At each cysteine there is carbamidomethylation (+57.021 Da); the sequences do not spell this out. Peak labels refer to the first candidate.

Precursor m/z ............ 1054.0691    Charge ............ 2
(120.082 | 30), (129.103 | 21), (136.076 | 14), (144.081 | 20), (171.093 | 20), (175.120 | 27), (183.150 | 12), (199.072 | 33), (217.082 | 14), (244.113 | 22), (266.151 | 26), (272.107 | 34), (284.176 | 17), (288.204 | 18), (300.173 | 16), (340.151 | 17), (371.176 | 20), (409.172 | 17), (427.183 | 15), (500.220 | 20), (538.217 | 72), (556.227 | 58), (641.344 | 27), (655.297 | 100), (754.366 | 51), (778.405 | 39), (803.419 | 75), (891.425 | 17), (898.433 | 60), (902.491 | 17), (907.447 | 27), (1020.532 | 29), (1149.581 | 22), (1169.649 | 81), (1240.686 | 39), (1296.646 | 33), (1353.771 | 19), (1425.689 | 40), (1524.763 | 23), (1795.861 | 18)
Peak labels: y1-H2O (129.103), int. ES-H2O (199.072), int. ES (217.082), b3 (340.151), b4-H2O (409.172), b4 (427.183), b5-H2O (538.217), b5 (556.227), b6 (655.297), b7 (754.366), y7 (803.419), y8 (902.491), y11 (1169.649), y12 (1240.686), y13 (1353.771)
Leading candidate: [Gln->pyro-Glu]-QVESEVVIAPAVVPEETTVK 0.90
Elemental formula: C94H155N21O33 | Theoretical neutral mass: 2106.1096 Da | Matched intensity: 50% | Backbone bonds with an ion: 9 of 19 | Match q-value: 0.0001 | Precursor neutral mass: 2106.124 Da

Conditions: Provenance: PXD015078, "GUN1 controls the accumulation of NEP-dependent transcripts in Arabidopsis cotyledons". Organism(s): Arabidopsis thaliana. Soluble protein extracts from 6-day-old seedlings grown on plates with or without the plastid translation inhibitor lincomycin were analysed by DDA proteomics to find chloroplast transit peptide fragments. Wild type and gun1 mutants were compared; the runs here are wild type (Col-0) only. Recorded for this sample: strain: Col-0; genotype: wild type; material: seedlings (cotyledons); treatment: none (no lincomycin); time: 6 days after sowing; extract: soluble protein fraction. Protease: trypsin. Tandem mass spectra were obtained on Q Exactive.